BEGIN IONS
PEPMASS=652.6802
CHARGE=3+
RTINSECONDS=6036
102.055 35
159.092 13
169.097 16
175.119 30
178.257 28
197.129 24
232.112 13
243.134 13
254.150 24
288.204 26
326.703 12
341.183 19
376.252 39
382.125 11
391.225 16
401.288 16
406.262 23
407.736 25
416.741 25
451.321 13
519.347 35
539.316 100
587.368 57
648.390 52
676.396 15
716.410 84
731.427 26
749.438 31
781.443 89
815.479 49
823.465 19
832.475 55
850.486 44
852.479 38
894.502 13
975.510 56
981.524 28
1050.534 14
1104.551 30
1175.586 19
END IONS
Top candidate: [TMTpro]-AYLEAEC[Carbamidomethyl]VEWLLR [0.99]
Modifications: a TMTpro tag on the N-terminus and carbamidomethylation on C7; Elemental formula: C83[13C]7H139N19[15N]2O25S; Mass error: +2.1 ppm; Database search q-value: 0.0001; From protein: H-2 class I histocompatibility antigen, Q10 alpha chain (H2-Q10, P01898); Protein positions: 182-194; Order taken from the database: L3-E4
Peaks accounted for: 102.055 (immonium E) | 159.092 (immonium W) | 175.119 (y1) | 243.134 (int(LE)) | 288.204 (y2) | 376.252 (b1) | 401.288 (y3) | 539.316 (b2) | 587.368 (y4) | 716.410 (y5) | 781.443 (b4) | 815.479 (y6) | 852.479 (b5) | 975.510 (y7) | 981.524 (b6) | 1104.551 (y8) | 1175.586 (y9)

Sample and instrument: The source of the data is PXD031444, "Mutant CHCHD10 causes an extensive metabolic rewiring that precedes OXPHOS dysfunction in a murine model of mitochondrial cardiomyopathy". The origin of the sample is Mus musculus. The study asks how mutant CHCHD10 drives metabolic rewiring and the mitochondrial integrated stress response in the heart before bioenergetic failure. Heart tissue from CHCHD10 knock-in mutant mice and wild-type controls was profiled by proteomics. Recorded for this sample: material: heart. enzyme=trypsin. The mass spectrometer used was Orbitrap Fusion Lumos, with HCD as the fragmentation method.